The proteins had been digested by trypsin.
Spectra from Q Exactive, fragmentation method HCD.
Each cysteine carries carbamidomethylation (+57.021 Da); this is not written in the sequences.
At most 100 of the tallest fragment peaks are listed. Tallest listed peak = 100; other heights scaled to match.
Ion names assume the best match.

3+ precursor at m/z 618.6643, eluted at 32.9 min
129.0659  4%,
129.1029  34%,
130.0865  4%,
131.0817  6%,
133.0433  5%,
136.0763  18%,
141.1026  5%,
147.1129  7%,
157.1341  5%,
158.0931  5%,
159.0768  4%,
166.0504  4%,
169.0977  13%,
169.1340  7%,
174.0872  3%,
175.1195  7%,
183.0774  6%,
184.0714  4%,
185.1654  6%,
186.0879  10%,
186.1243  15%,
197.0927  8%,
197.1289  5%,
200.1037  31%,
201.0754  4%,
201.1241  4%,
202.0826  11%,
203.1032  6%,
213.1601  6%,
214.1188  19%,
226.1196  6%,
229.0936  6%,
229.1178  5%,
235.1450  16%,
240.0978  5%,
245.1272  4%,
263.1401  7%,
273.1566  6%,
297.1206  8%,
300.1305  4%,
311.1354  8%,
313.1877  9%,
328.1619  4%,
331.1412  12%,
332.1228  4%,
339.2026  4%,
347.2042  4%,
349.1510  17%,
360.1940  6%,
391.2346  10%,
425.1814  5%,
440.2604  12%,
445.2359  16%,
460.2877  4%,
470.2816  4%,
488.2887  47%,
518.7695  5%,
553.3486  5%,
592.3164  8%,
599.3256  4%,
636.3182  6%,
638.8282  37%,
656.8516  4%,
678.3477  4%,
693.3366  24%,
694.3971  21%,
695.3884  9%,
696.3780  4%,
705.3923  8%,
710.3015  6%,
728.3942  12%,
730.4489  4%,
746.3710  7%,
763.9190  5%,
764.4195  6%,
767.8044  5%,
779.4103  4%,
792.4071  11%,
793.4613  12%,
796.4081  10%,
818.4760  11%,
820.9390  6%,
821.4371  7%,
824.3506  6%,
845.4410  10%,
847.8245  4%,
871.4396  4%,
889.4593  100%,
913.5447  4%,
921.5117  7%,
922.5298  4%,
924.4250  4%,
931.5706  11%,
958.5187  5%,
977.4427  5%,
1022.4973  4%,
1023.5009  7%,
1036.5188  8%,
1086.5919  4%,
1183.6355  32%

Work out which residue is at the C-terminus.
K = lysine.

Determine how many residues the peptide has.
Residues: 17.

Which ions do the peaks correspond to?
{"147.1129": "y1+ +K", "391.2346": "y3+ +PF", "488.2887": "y4+ +P", "746.3710": "y6+ +EE", "845.4410": "y7+ +V", "958.5187": "y8+ +L", "1086.5919": "y9+ +Q", "1183.6355": "y10+ +P", "592.3164": "y10++", "728.3942": "y13++ +SGK", "763.9190": "y14++ +A", "820.9390": "y15++ +N", "214.1188": "b2+ +VN", "328.1619": "b3+ +N", "129.1029": "y1-H2O+", "130.0865": "y1-NH3+", "599.3256": "y5-H2O+", "197.0927": "b2-NH3+", "311.1354": "b3-NH3+", "186.1243": "a2+", "273.1566": "internal SGK", "300.1305": "internal NNA", "339.2026": "internal PQL", "764.4195": "y14++ 13C", "821.4371": "y15++ 13C"}

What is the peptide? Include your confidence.
VNNASGKPQLVEEPPFK
Assignment confidence: 0.99

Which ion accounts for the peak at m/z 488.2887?
m/z 488.2887 corresponds to y4+, i.e. the last 4 residues (PPFK), charge 1+.